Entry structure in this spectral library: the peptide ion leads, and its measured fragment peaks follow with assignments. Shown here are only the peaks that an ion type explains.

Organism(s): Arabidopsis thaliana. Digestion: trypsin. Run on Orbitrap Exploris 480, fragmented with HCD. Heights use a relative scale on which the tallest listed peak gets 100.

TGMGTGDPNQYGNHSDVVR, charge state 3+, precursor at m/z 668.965
(131.082,17) [a2]
(136.076,7) [Y immonium]
(159.077,35) [b2]
(161.075,8) [internal GM-CO]
(175.120,16) [y1]
(189.070,10) [internal GM]
(212.104,16) [internal PN]
(272.107,7) [b3-H2O]
(274.188,5) [y2]
(290.118,7) [b3]
(331.125,7) [internal GTGD]
(340.163,17) [internal PNQ]
(373.257,16) [y3]
(430.176,5) [b5-H2O]
(488.285,5) [y4]
(575.316,17) [y5]
(579.275,10) [y10-NH3²⁺]
(644.807,13) [y11²⁺]
(684.328,7) [y12-H2O²⁺]
(684.821,25) [y12-NH3²⁺]
(693.333,100) [y12²⁺]
(712.377,14) [y6]
(750.847,9) [y13²⁺]
(770.843,5) [y14-NH3²⁺]
(779.357,12) [y14²⁺]
(826.419,8) [y7]
(829.883,9) [y15²⁺]
(849.387,7) [y16-H2O²⁺]
(849.885,12) [y16-NH3²⁺]
(858.394,18) [y16²⁺]
(883.440,51) [y8]
(1046.504,43) [y9]
(1157.537,5) [y10-NH3]
(1174.563,12) [y10]
(1288.612,6) [y11]
(1385.657,10) [y12]
Assignment confidence: 99%